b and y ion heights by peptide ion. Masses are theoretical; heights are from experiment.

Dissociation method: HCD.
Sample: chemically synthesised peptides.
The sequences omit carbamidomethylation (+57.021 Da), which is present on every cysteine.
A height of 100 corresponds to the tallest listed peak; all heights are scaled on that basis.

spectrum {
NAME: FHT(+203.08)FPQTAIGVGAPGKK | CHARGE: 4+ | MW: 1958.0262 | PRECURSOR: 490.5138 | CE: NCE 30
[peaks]
'147.113' '4' = y(1)
'215.145' '2' = y(4)²⁺
'275.208' '2' = y(2)
'285.135' '21' = b(2)
'328.708' '4' = y(7)²⁺
'357.219' '8' = y(8)²⁺
'413.761' '10' = y(9)²⁺
'429.282' '44' = y(4)
'449.279' '2' = y(10)²⁺
'499.803' '2' = y(11)²⁺
'500.319' '7' = y(5)
'557.341' '47' = y(6)
'612.359' '13' = y(13)²⁺
'656.409' '16' = y(7)
'685.893' '2' = y(14)²⁺
'713.430' '100' = y(8)
'826.515' '34' = y(9)
'897.552' '8' = y(10)
'998.599' '7' = y(11)
}

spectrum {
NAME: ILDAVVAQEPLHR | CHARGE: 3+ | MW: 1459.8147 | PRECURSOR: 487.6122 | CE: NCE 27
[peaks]
'175.119' '11' = y(1)
'227.175' '37' = b(2)
'261.661' '7' = y(4)²⁺
'312.178' '7' = y(2)
'342.202' '13' = b(3)
'390.212' '5' = y(6)²⁺
'413.239' '5' = b(4)
'425.262' '3' = y(3)
'425.730' '20' = y(7)²⁺
'475.264' '46' = y(8)²⁺
'512.308' '5' = b(5)
'522.315' '61' = y(4)
'524.799' '22' = y(9)²⁺
'560.317' '22' = y(10)²⁺
'611.376' '3' = b(6)
'617.831' '100' = y(11)²⁺
'651.357' '29' = y(5)
'674.373' '40' = y(12)²⁺
'779.416' '36' = y(6)
'850.453' '68' = y(7)
'949.521' '37' = y(8)
'1048.590' '3' = y(9)
}

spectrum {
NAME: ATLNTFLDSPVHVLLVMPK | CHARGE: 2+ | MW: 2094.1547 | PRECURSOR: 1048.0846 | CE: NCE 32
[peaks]
'147.113' '15' = y(1)
'173.092' '10' = b(2)
'244.166' '100' = y(2)
'375.206' '44' = y(3)
'400.219' '6' = b(4)
'474.274' '9' = y(4)
'501.267' '12' = b(5)
'587.359' '9' = y(5)
'610.365' '4' = y(11)²⁺
'648.335' '4' = b(6)
'698.367' '6' = b(13)²⁺
'700.443' '16' = y(6)
'724.421' '5' = y(13)²⁺
'797.955' '4' = y(14)²⁺
'799.511' '7' = y(7)
'811.451' '3' = b(15)²⁺
'848.479' '4' = y(15)²⁺
'905.500' '4' = y(16)²⁺
'936.570' '11' = y(8)
'1132.691' '28' = y(10)
'1219.723' '30' = y(11)
'1296.658' '11' = b(12)
'1334.750' '45' = y(12)
'1395.727' '12' = b(13)
'1447.834' '40' = y(13)
'1508.811' '13' = b(14)
'1594.903' '21' = y(14)
'1621.895' '21' = b(15)
'1695.950' '10' = y(15)
'1720.963' '19' = b(16)
'1809.993' '4' = y(16)
'1852.004' '7' = b(17)
}

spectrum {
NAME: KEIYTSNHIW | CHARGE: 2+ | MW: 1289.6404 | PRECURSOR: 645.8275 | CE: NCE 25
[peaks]
'205.097' '12' = y(1)
'318.181' '15' = y(2)
'371.229' '12' = b(3)
'487.241' '100' = b(8)²⁺
'534.292' '8' = b(4)
'543.783' '85' = b(9)²⁺
'656.315' '4' = y(5)
'757.363' '12' = y(6)
'836.415' '12' = b(7)
'920.426' '23' = y(7)
'973.474' '46' = b(8)
'1033.510' '23' = y(8)
'1086.558' '8' = b(9)
'1162.553' '23' = y(9)
}

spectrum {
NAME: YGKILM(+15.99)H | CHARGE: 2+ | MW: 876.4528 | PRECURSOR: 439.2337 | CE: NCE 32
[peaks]
'156.077' '100' = y(1)
'221.092' '6' = b(2)
'303.112' '16' = y(2)
'329.191' '7' = y(5)²⁺
'349.187' '8' = b(3)
'357.702' '13' = y(6)²⁺
'416.196' '17' = y(3)
'462.271' '13' = b(4)
'529.280' '15' = y(4)
'575.355' '5' = b(5)
'657.375' '3' = y(5)
'714.397' '16' = y(6)
}

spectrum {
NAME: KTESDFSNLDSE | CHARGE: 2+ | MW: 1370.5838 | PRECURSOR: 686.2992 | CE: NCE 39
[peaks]
'148.060' '100' = y(1)
'230.150' '6' = b(2)
'235.092' '90' = y(2)
'359.193' '9' = b(3)
'398.180' '1' = b(7)²⁺
'446.225' '7' = b(4)
'561.251' '39' = b(5)
'708.320' '19' = b(6)
'795.352' '11' = b(7)
'909.395' '21' = b(8)
'1022.479' '2' = b(9)
'1137.506' '3' = b(10)
}

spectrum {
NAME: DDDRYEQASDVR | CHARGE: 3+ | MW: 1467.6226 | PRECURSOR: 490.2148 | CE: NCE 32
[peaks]
'175.119' '9' = y(1)
'231.061' '10' = b(2)
'238.627' '3' = y(4)²⁺
'274.187' '100' = y(2)
'389.214' '11' = y(3)
'397.651' '5' = b(6)²⁺
'461.680' '2' = b(7)²⁺
'476.246' '33' = y(4)
'497.199' '1' = b(8)²⁺
'502.189' '11' = b(4)
'547.283' '36' = y(5)
'562.278' '4' = y(9)²⁺
'619.792' '12' = y(10)²⁺
'665.253' '11' = b(5)
'675.342' '9' = y(6)
'677.305' '3' = y(11)²⁺
'794.295' '25' = b(6)
'804.385' '1' = y(7)
'922.354' '9' = b(7)
'993.391' '1' = b(8)
}